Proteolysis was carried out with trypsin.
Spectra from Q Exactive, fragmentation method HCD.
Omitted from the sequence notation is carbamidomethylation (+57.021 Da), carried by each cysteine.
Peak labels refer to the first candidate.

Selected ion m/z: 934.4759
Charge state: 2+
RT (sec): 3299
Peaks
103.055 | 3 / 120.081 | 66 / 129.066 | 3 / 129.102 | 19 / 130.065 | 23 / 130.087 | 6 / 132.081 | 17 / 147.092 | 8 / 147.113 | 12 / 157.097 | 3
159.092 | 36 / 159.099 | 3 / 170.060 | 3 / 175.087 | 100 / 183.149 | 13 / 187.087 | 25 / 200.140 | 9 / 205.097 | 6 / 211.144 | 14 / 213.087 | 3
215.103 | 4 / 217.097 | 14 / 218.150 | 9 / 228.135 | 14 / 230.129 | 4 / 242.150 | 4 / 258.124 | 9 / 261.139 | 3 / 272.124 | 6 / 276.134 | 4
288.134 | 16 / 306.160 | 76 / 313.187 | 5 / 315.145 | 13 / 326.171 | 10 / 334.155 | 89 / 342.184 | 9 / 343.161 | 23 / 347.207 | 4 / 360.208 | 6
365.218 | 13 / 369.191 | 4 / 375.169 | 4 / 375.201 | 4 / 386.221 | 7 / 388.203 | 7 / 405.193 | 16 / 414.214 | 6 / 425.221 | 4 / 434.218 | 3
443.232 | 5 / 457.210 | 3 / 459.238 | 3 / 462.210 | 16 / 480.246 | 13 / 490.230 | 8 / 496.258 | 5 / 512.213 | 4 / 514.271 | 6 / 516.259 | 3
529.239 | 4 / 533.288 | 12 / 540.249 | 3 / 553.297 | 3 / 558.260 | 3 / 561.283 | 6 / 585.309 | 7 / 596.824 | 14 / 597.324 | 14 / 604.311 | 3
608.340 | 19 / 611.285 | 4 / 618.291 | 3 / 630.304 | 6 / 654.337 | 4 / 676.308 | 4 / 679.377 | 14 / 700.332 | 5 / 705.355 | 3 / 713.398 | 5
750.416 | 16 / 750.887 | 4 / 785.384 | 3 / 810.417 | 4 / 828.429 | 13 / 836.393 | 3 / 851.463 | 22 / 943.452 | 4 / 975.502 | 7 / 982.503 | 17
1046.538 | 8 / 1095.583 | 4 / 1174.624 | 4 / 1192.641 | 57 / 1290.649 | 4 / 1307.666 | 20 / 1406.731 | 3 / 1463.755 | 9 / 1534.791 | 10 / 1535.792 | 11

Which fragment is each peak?
b2 = 334.155; a2 = 306.160; imm. F = 120.081; y11 = 1192.641; imm. W = 159.092; internal AGVD = 343.161; y8 = 851.463; y12 = 1307.666; y1-H2O = 129.102; y5 = 608.340; y9 = 982.503; b4 = 462.210; y7 = 750.416; b3 = 405.193; internal PL = 211.144; y6 = 679.377; y11^2 iso1 = 597.324; internal AGV = 228.135; y11^2 = 596.824; internal PL-CO = 183.149; y4 = 480.246; y3 = 365.218; internal WAG = 315.145; y1 = 147.113; a5 = 533.288; y15 iso1 = 1535.792; y15 = 1534.791; internal DPL = 326.171; internal WA = 258.124; internal PLM = 342.184; y14 = 1463.755; y2 = 218.150; y2-H2O = 200.140; internal PLMTAA = 585.309; internal GVD = 272.124; b5 = 561.283; internal WAGV = 414.214; y1-NH3 = 130.087; internal PLMTA = 514.271; internal PLMT = 443.232; internal VD = 215.103; internal WA-CO = 230.129; y11-H2O = 1174.624; y10 = 1095.583; y12-NH3 = 1290.649; y12^2 = 654.337; internal MTAA = 375.169; y3-H2O = 347.207; b6 = 676.308; internal DPLM = 457.210; internal GV = 157.097; internal AG = 129.066; a4 = 434.218; internal DP = 213.087; y13 = 1406.731

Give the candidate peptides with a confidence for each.
1. FWAGVDPLMTAAKDFAK, very high